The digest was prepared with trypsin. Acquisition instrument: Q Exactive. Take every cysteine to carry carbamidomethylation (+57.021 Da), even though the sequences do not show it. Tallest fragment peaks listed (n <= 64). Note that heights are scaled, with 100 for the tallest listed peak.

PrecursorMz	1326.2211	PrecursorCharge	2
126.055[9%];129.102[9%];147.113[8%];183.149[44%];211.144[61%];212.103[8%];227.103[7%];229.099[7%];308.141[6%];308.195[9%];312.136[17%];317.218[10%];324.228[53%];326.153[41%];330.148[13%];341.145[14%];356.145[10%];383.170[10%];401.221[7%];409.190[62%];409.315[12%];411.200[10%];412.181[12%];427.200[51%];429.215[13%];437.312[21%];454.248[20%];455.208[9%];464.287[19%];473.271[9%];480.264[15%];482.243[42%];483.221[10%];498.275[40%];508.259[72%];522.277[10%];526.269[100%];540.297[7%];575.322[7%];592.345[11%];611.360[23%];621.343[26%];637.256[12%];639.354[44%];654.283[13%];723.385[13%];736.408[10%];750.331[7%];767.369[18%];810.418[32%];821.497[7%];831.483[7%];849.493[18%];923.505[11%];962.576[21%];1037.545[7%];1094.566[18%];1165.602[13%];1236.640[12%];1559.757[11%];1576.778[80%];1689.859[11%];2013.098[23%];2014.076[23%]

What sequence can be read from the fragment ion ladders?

For the precursor at m/z 1326.2211 in charge state 2+, the neutral mass is 2650.428 Da.

y series | from C-terminus | start H2O + H+ (19.018):
y1 147.113: +128.095 = K
y3 317.218: +170.105 = a gap consistent with A + V, or G + L/I
y4 464.287: +147.069 = F
y5 592.345: +128.058 = Q
y6 723.385: +131.040 = M
y7 810.418: +87.033 = S
y8 923.505: +113.087 = L/I
y9 1037.545: +114.040 = N
y10 1094.566: +57.021 = G
y11 1165.602: +71.036 = A
y12 1236.640: +71.038 = A
y? 1576.778: +340.138 = a gap, not read here
y? 1689.859: +113.081 = L/I
y? 2013.098: +323.239 = a gap, not read here
End of the y ladder to MH+: 638.34 = a gap, not read here

b series, reading in from the N-terminus, initial value a proton (1.007):
b2 211.144: +210.137 = a gap consistent with L/I + P
b3 308.195: +97.051 = P
b? 639.354: +331.159 = a gap, not read here
b? 736.408: +97.054 = P
b? 849.493: +113.085 = L/I
b? 962.576: +113.083 = L/I

Combined: [210.137 Da]P[331.159 Da]PLLL[340.138 Da]AAGNLSMQF[170.105 Da]K. These steps give only the mass of each gap. L = Leu or Ile.

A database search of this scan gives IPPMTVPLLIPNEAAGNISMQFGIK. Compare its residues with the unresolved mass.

Gap 210.137 -> IP (210.137)
Gap 331.159 -> MTV (331.157)
Gap 340.138 -> PNE (340.138)
Gap 170.105 -> GI (170.106)
Total: 2650.423 Da calculated, 2650.428 Da from the precursor.

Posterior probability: 99%
Explained peaks:
| m/z | ion |
|---|---|
| 526.269 | internal PPMTV |
| 1576.778 | y15 |
| 211.144 | b2 |
| 324.228 | internal PLL |
| 427.200 | internal PPMT |
| 183.149 | a2 |
| 639.354 | b6 |
| 326.153 | internal PPM |
| 810.418 | y7 |
| 621.343 | b6-H2O |
| 2013.098 | y19 |
| 611.360 | a6 |
| 962.576 | b9 |
| 437.312 | internal PLLI |
| 464.287 | y4 |
| 849.493 | b8 |
| 1094.566 | y10 |
| 312.136 | internal PMT-H2O |
| 341.145 | internal PNE |
| 1165.602 | y11 |
| 723.385 | y6 |
| 330.148 | internal PMT |
| 429.215 | internal PMTV |
| 1236.640 | y12 |
| 412.181 | internal PNEA |
| 1689.859 | y16 |
| 1559.757 | y15-NH3 |
| 592.345 | y5 |
| 923.505 | y8 |
| 522.277 | b5-H2O |
| 736.408 | b7 |
| 317.218 | y3 |
| 483.221 | internal PNEAA |
| 129.102 | y1-H2O |
| 308.195 | b3 |
| 147.113 | y1 |
| 821.497 | a8 |
| 1037.545 | y9 |
| 575.322 | y5-NH3 |
| 831.483 | b8-H2O |